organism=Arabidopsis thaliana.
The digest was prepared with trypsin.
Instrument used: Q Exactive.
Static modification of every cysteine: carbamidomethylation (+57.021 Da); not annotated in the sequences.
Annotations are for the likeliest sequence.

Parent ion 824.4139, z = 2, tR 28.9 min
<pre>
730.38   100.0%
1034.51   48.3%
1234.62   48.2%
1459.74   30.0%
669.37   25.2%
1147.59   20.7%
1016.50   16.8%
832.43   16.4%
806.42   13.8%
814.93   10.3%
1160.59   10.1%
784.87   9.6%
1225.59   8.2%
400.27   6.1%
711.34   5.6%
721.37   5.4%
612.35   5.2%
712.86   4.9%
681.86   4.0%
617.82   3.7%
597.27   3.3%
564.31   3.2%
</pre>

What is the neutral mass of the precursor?
1646.813 Da. Working: subtract the proton mass 1.00728 from the m/z, then multiply by 2.

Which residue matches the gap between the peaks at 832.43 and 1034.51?
Spacing 202.08 -> tryptophan (W) with oxidation, residue mass 202.07.

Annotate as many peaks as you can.
y(3) (400.27) | y(5) (612.35) | y(6) (669.37) | y(7) (832.43) | y(8) (1034.51) | y(9) (1147.59) | y(10) (1234.62) | y(10)²⁺ (617.82) | y(11)²⁺ (681.86) | y(12) (1459.74) | y(12)²⁺ (730.38) | y(8)-H2O (1016.50) | y(12)-H2O²⁺ (721.37)

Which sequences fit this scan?
* STPQSIW[Oxidation]YGPDRPK 90%

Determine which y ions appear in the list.
y3, y5, y6, y7, y8, y9, y10, y11 and y12.

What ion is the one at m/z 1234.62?
The peak at m/z 1234.62 is y(10): the last 10 residues (SIWYGPDRPK), charge 1+.

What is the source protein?
Chlorophyll a-b binding protein 2.4, chloroplastic (LHCB2.4, Q9XF87), residues 44 to 57; number of other genes with the same peptide: 8.

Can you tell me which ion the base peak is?
At m/z 730.38: y(12)²⁺, corresponding to the last 12 residues (PQSIWYGPDRPK), charge 2+.